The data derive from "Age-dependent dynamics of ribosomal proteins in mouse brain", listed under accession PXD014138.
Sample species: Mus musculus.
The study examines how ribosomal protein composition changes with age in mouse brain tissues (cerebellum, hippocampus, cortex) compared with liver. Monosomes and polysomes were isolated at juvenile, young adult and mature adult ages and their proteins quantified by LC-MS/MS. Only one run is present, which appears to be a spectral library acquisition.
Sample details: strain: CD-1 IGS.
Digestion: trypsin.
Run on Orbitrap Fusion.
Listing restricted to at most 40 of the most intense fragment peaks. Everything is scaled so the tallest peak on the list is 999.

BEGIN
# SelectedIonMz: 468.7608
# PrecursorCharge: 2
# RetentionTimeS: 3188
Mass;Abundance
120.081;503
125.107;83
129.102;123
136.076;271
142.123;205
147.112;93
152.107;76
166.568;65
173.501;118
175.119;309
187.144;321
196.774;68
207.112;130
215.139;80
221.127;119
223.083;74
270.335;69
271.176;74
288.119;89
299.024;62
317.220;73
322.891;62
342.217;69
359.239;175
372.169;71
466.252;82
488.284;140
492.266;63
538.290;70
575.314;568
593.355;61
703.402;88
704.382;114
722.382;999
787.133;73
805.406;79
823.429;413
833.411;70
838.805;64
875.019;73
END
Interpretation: LTFSEAIR 99%
Formula: C42H69N11O13; Precursor mass error: -0.6 ppm; Intensity explained: 59%; Bond coverage: 6 of 7; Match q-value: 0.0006; From protein: Glutamate receptor 4 (Gria4, Q9Z2W8); Protein positions: 849-856; Organism: Mus musculus; Residues the ladder does not order: A6-I7
Ions assigned: 120.081 is immonium F, 175.119 is y1, 187.144 is a2, 215.139 is b2, 271.176 is y2-NH3, 288.119 is internal SEA, 342.217 is y3-NH3, 359.239 is y3, 488.284 is y4, 575.314 is y5, 722.382 is y6, 823.429 is y7